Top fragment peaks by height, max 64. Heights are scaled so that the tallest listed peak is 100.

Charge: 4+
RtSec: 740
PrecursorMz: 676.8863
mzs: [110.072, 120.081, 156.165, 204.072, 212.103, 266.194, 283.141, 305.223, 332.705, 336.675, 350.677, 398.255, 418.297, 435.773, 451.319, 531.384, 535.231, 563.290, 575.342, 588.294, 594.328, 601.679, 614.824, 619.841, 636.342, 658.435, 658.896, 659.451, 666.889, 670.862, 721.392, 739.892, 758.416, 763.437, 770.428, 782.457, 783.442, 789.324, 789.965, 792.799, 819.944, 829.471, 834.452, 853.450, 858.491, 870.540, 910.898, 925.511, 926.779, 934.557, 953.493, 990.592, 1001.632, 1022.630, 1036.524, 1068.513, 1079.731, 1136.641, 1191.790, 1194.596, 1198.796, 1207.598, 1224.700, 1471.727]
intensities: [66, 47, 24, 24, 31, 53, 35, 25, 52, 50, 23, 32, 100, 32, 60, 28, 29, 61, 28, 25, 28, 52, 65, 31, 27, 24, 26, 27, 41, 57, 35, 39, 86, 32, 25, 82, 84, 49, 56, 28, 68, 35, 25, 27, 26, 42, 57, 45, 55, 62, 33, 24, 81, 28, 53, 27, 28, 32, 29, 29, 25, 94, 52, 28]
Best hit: [TMTpro]-ILQATGLPQHLSHFVFC[Carbamidomethyl]K[TMTpro]
Confidence in the match: confident, 99%
PTMs: a TMTpro tag on the N-terminus, carbamidomethylation on C17 and a TMTpro tag on K18
Chemical formula: C113[13C]14H200N28[15N]4O30S
Calculated mass: 2703.5180 Da
Precursor mass error: -0.7 ppm
Share of listed intensity explained: 30%
Cleavages seen: 9 of 17
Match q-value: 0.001
Neutral mass: 2703.516 Da
Residues whose order the peaks leave open: A4-L7, P8-Q9, H10-L11, H13-V15, F16-C17
Annotated peaks:
110.072 → imm H
120.081 → imm F
418.297 → b1
451.319 → y1
531.384 → b2
563.290 → internal PQHLS
594.328 → y2-NH3
614.824 → y7²⁺
659.451 → b3
739.892 → y9²⁺
758.416 → y3
782.457 → b12²⁺
870.540 → b6-H2O
1001.632 → b7

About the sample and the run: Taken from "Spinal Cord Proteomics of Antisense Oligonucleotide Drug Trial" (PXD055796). Sampled organism(s): Homo sapiens. The sample: run type: fraction series; material: spinal cord tissue; extract: high-pH reversed-phase peptide fraction; fraction: 56. Enzyme used for proteolysis: trypsin. Measured on Orbitrap Astral (HCD).